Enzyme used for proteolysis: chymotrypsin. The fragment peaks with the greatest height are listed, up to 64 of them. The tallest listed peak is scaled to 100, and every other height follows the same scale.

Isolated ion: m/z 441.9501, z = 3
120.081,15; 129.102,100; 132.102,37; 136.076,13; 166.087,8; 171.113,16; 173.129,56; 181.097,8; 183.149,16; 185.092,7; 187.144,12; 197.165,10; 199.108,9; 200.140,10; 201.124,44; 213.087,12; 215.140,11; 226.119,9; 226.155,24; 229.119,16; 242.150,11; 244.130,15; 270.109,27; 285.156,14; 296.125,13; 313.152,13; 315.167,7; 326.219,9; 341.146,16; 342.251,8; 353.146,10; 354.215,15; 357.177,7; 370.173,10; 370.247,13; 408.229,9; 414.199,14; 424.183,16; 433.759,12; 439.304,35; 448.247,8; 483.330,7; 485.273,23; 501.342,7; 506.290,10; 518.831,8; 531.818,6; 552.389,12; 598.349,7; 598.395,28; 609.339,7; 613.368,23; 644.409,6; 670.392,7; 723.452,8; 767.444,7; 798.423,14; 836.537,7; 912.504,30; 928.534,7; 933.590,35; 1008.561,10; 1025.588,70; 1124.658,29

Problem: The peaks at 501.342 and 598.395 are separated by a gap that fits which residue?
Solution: The step is 97.053; proline (P) has residue mass 97.053 and matches it.

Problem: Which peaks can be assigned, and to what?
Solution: y1 +L = 132.102, y5 = 501.342, y6 +P = 598.395, b2 +KD = 244.130, b5 +LGA = 485.273, b6 +K = 613.368, b2-H2O = 226.119, b4-NH3++ = 199.108, b9-H2O = 933.590, b11-NH3++ = 531.818

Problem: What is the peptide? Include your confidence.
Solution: KDLGAKIPKGAIL [99%]

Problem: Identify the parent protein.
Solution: AFG3-like protein spg-7 (spg-7, Q9N3T5), residues 319 to 331.

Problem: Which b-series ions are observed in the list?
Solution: b2, b5 and b6.

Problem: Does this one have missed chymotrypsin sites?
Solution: 1 found, after L3.

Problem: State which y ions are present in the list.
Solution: y1, y5 and y6.